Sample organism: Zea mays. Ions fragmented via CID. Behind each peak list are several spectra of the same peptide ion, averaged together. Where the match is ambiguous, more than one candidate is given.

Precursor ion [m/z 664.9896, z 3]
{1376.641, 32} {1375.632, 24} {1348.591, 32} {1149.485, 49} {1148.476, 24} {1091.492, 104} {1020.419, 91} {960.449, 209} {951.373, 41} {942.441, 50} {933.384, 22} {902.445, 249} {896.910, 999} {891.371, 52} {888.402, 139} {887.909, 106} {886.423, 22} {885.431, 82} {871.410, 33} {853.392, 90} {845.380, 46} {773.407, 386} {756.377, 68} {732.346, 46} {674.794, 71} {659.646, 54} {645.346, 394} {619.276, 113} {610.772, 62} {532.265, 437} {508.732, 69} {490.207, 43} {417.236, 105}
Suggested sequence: SISSDKPSSAMEQLDIER
Posterior probability: 0.99
PTMs: none | Chemical formula: C81H137N23O33S | Share of listed intensity explained: 85% | Cleavages seen: 10 of 17 | Residues whose order the peaks leave open: S1-I2, S4-D5, P7-A10, I16-R18
Matched peaks: 417.236 y3; 532.265 y4; 645.346 y5; 773.407 y6; 902.445 y7; 1375.632 y12; 853.392 y15 2+; 896.910 y16 2+; 490.207 b5; 960.449 b10; 1091.492 b11; 610.772 b12 2+; 1348.591 b13; 674.794 b13 2+; 756.377 y6-NH3; 508.732 y8-NH3 2+; 887.909 y16-H2O 2+; 888.402 y16-NH3 2+; 871.410 b9-H2O; 942.441 b10-H2O; 1376.641 y12 isotope